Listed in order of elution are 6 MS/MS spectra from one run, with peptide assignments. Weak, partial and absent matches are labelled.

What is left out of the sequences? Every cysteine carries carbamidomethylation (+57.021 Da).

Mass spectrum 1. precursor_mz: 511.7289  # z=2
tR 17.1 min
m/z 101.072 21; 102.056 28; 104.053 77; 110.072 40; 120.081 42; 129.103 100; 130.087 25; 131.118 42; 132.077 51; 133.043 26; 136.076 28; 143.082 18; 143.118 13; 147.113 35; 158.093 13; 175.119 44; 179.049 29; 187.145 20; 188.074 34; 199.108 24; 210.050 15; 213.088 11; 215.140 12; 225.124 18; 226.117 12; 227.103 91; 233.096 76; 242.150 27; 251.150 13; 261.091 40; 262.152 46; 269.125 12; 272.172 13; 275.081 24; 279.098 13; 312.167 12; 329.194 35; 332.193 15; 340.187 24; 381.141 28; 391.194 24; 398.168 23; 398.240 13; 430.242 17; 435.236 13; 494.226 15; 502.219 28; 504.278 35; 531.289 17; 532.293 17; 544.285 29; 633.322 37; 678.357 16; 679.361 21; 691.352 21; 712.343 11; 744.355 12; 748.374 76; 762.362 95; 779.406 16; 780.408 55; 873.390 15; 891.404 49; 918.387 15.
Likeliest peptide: NCGFNTPGR (probable, 95%)
Error: +3.2 ppm | Source protein: Uncharacterized protein LOC116303758 isoform X1 (LOC116303758, A0A6P8ISA7) | Residues whose order the peaks leave open: N1-C2, P7-G8
Peaks accounted for: 120.081 [imm(F)], 133.043 [imm(C(cam))], 158.093 [y(1)-NH3], 175.119 [y(1)], 275.081 [b(2)], 312.167 [y(3)-NH3], 329.194 [y(3)], 430.242 [y(4)], 544.285 [y(5)], 691.352 [y(6)], 748.374 [y(7)]

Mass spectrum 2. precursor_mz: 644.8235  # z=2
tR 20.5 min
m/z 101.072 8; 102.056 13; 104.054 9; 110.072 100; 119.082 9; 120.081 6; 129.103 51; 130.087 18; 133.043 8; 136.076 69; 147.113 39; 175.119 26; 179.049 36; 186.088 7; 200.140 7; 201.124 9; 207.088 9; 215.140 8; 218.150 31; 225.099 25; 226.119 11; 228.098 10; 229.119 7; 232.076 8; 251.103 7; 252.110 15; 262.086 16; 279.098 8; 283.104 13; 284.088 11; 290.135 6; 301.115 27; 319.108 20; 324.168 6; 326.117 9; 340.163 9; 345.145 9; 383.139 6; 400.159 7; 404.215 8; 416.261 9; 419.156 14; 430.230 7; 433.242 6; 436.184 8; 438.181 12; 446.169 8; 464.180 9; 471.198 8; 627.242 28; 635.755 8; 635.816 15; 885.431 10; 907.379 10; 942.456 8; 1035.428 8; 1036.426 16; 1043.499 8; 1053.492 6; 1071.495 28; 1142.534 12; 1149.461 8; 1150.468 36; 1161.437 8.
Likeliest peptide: ELERDLEGEAK (likely, 80%); or another sequence or form (unlikely, 20%)
Peaks accounted for: 102.056 [a(1)], 129.103 [y(1)-H2O], 130.087 [y(1)-NH3], 147.113 [y(1)], 200.140 [y(2)-H2O], 201.124 [y(2)-NH3], 215.140 [a(2)], 218.150 [y(2)], 404.215 [y(4)], 635.816 [parent-H2O 2+], 885.431 [b(7)], 942.456 [b(8)], 1043.499 [a(9)], 1053.492 [b(9)-H2O], 1071.495 [b(9)], 1142.534 [b(10)]

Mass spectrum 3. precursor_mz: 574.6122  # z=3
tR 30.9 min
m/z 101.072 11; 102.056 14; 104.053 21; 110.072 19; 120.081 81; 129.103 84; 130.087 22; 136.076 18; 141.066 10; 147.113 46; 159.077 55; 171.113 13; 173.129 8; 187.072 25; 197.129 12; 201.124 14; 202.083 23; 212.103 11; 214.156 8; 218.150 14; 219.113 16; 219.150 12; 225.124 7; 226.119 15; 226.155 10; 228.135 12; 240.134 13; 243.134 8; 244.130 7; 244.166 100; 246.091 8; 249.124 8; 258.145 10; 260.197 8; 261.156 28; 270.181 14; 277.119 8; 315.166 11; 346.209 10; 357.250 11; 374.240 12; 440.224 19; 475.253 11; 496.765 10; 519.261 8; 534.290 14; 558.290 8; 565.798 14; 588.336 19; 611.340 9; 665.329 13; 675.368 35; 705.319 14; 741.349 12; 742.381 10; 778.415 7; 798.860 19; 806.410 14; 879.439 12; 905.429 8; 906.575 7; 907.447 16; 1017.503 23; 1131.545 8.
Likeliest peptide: DAFEKNPNMSLEQAK (confident, 99%)
Error: +3.3 ppm | Source protein: Proteasome subunit beta (LOC116306406, A0A6P8J431) | Residues whose order the peaks leave open: D1-A2, F3-K5, P7-N8
Peaks accounted for: 101.072 [imm(Q)], 102.056 [imm(E)], 104.053 [imm(M)], 120.081 [imm(F)], 129.103 [y(1)-H2O], 130.087 [y(1)-NH3], 147.113 [y(1)], 159.077 [a(2)], 187.072 [b(2)], 201.124 [y(2)-NH3], 218.150 [y(2)], 346.209 [y(3)], 475.253 [y(4)], 588.336 [y(5)], 675.368 [y(6)], 705.319 [b(6)], 806.410 [y(7)], 1017.503 [y(9)], 1131.545 [y(10)]

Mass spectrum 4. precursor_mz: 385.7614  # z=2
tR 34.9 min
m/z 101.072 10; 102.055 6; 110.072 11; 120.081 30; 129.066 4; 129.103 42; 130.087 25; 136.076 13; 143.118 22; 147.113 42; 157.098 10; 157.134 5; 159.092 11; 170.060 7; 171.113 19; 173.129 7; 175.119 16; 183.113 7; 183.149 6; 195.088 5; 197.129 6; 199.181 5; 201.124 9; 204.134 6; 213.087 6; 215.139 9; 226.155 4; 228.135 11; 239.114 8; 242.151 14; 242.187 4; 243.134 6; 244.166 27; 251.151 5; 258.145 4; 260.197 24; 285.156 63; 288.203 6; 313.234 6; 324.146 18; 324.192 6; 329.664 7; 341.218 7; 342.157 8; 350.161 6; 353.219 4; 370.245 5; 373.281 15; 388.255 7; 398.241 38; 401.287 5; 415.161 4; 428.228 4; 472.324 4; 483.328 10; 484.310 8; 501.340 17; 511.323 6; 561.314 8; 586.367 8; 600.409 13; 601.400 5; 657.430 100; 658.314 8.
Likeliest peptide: LGVQILK (unlikely, 30%); or LGVQIIK (unlikely, 30%); or IGVQILK (unlikely, 30%)
Peaks accounted for, assuming the first: 101.072 [imm(Q)], 129.103 [y(1)-H2O], 130.087 [y(1)-NH3], 143.118 [a(2)], 147.113 [y(1)], 171.113 [b(2)], 242.187 [a(3)], 260.197 [y(2)], 285.156 [int GVQ], 341.218 [int VQI], 370.245 [a(4)], 373.281 [y(3)], 398.241 [b(4)], 483.328 [y(4)-H2O], 484.310 [y(4)-NH3], 501.340 [y(4)], 511.323 [b(5)], 600.409 [y(5)], 657.430 [y(6)]

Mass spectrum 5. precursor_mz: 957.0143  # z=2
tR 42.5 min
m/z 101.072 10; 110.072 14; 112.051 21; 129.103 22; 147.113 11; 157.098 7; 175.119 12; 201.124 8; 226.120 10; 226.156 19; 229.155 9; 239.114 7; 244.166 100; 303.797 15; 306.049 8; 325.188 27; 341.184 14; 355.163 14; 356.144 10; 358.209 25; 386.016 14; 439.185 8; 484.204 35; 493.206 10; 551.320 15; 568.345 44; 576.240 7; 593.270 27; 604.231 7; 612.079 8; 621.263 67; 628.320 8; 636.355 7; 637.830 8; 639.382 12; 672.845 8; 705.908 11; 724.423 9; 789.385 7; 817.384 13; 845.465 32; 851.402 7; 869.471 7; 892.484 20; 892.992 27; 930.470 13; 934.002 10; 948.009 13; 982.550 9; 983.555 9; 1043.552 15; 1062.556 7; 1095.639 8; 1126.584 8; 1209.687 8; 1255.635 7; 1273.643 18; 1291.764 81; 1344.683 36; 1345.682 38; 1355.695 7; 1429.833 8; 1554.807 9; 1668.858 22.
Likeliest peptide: none found

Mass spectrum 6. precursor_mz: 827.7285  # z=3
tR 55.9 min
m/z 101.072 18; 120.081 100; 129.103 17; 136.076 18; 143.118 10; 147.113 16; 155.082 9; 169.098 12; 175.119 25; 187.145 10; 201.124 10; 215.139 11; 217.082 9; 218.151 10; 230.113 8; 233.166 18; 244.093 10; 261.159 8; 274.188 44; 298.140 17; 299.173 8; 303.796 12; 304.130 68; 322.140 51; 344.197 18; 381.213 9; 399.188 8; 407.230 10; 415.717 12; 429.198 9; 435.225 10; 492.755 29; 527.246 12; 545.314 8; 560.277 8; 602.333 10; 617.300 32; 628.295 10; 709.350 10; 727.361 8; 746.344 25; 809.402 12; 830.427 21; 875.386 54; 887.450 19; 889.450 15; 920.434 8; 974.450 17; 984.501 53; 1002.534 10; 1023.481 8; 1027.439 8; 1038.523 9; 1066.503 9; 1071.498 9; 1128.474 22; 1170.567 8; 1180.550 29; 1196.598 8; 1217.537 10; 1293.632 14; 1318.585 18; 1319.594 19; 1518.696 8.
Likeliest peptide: GLQGPPGTAGQNGMSGSPGPMGPMGLK (probable, 90%)
Error: +1.1 ppm | Source protein: Complement C1q subcomponent subunit B-like isoform X1 (LOC116299674, A0A6P8IDG2) | Residues whose order the peaks leave open: G1-Q3, G4-S17, P20-M21, P23-L26
Peaks accounted for: 101.072 [imm(Q)], 129.103 [y(1)-H2O], 143.118 [a(2)], 147.113 [y(1)], 299.173 [b(3)], 415.717 [y(8) 2+], 492.755 [y(10) 2+], 545.314 [y(5)], 602.333 [y(6)], 830.427 [y(8)], 887.450 [y(9)], 984.501 [y(10)]

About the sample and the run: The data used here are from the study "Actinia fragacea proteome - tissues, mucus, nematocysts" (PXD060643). The analysed material came from Actinia fragacea. Sample details: extract: SDT buffer protein extract, trypsin digest. Proteins were digested with trypsin. The peptide ions were fragmented by HCD; the mass spectrometer was Q Exactive HF.